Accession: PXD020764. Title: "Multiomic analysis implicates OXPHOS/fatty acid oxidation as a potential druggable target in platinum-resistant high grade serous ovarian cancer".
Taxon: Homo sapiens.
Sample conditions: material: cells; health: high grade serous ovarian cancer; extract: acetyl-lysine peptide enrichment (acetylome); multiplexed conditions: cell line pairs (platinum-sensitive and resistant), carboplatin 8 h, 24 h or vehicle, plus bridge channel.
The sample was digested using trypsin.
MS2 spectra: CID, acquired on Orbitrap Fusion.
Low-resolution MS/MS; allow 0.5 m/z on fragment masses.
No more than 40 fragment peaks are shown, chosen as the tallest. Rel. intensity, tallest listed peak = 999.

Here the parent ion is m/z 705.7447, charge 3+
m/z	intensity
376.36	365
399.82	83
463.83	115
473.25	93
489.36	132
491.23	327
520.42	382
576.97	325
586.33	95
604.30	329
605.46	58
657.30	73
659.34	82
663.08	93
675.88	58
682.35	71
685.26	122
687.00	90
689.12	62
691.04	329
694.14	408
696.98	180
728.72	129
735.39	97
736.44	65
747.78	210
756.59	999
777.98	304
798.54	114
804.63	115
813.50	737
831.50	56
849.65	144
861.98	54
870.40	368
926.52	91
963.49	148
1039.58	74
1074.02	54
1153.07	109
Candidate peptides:
1. [TMT6plex]-VADK[Acetyl]IQLINNMLDK[TMT6plex], probability 0.99
Precursor error: -2.5 ppm
Source protein: Phosphoglycerate kinase 1 (PGK1, P00558)
Position in protein: 217-230
Protein's organism: Homo sapiens
Residues whose order the peaks leave open: V1-K4
Peak identities:
y1: 376.36
b5²⁺: 399.82
b6²⁺: 463.83
y2-H2O: 473.25
y2: 491.23
b7²⁺: 520.42
b8²⁺: 576.97
y3-H2O or y8-H2O²⁺: 586.33
y3: 604.30
y3 M+1: 605.46
a4: 657.30
y9²⁺: 659.34
b4: 685.26
b10²⁺: 691.04
y4: 735.39
b11-H2O²⁺ or b11-NH3²⁺: 747.78
b11²⁺: 756.59
b5: 798.54
y5-H2O: 831.50
y5 or y12-H2O²⁺: 849.65
b13²⁺: 870.40
b6: 926.52
y6: 963.49
b7: 1039.58